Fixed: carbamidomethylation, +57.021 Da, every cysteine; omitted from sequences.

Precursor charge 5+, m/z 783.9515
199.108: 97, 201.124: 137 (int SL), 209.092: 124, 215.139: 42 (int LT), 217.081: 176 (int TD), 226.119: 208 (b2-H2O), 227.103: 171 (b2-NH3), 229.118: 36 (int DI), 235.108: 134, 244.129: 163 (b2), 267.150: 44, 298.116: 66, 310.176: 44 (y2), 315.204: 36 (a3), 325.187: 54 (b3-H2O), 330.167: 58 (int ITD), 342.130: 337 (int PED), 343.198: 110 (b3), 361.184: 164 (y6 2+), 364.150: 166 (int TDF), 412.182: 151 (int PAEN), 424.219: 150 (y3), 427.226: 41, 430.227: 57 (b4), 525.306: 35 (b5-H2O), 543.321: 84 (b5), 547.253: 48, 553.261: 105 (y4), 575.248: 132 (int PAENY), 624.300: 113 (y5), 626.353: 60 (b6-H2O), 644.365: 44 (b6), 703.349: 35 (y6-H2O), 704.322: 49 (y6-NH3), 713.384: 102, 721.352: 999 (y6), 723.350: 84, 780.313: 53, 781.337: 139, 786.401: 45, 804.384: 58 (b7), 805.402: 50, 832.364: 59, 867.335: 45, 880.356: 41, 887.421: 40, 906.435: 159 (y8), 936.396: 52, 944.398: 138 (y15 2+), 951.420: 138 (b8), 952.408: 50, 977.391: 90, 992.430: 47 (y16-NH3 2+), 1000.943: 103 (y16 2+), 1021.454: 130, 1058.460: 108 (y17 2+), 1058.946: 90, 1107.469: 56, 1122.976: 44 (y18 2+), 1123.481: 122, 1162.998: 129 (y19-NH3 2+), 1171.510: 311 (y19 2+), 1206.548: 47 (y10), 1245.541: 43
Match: DKVSLTCM[Oxidation]ITDFFPEDITVEWQWNGQPAENYK, carrying a potassium ion in place of a proton (+37.956 Da) at an undetermined site (0.90)

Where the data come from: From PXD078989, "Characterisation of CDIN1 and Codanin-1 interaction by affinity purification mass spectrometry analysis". The sample comes from Homo sapiens. The study asks which proteins interact with endogenous CDIN1, a protein mutated in congenital dyserythropoietic anaemia type I, in an erythroid cell line. It also characterises the CDIN1–Codanin-1 complex as an RNA nuclease. Affinity purification mass spectrometry used HUDEP-2 cells with endogenously 3xFLAG-tagged CDIN1, compared against untagged wild-type cells. Sample conditions: strain: HUDEP-2. Cleaved with trypsin. Instrument: Q Exactive (fragmentation by HCD).